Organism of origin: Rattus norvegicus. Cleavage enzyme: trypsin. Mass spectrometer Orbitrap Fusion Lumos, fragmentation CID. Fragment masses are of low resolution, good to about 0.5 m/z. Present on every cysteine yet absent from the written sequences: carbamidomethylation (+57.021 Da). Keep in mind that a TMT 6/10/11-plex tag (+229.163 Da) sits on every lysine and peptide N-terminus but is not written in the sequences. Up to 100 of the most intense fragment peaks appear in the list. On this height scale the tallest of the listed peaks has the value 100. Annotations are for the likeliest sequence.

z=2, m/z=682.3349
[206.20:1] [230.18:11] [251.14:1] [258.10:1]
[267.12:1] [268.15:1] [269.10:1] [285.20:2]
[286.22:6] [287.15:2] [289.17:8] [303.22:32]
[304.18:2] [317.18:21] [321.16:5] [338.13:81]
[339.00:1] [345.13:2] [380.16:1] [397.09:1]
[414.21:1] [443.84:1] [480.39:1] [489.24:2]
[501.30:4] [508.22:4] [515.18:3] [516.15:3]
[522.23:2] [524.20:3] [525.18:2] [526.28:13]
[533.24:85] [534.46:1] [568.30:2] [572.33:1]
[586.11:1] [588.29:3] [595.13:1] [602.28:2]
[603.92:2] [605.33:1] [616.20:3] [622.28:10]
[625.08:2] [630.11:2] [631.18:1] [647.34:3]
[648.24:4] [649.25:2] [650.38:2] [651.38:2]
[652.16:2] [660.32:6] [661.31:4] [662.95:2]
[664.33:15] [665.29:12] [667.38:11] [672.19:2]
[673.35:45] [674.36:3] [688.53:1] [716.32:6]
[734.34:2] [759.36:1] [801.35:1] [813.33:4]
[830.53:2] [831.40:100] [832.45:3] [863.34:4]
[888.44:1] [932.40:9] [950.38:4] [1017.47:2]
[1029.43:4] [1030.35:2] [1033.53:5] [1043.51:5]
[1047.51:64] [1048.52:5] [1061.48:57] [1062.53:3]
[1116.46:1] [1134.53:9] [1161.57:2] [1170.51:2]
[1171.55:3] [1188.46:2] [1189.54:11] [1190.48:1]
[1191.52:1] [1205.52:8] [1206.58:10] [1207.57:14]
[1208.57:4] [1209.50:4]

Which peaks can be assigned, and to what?
- y2 +QR, 303.22
- y4 +TE, 533.24
- y5 +D, 648.24
- y7 +SQ, 863.34
- y8 +S, 950.38
- y9 +P, 1047.51
- y9²⁺, 524.20
- b1 +S, 317.18
- b3 +PS, 501.30
- b4 +S, 588.29
- b5 +Q, 716.32
- b6 +D, 831.40
- b7 +T, 932.40
- b8 +E, 1061.48
- b9 +Q, 1189.54
- y2-NH3, 286.22
- y9-H2O, 1029.43
- b6-H2O, 813.33
- b8-H2O, 1043.51
- b9-H2O, 1171.55
- a1, 289.17
- a8, 1033.53
- parent-H2O²⁺, 673.35
- b6 iso1, 832.45
- y9-H2O iso1, 1030.35
- y9 iso1, 1048.52
- b8 iso1, 1062.53
- b9 iso1, 1190.48

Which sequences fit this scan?
SPSSQDTEQR
Confidence in the match: almost certain, 99%

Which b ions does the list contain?
b1, b3, b4, b5, b6, b7, b8 and b9.

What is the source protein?
Torsin-1A-interacting protein 2 (Tor1aip2, Q6P752), residues 102 to 111.

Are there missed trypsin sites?
Zero.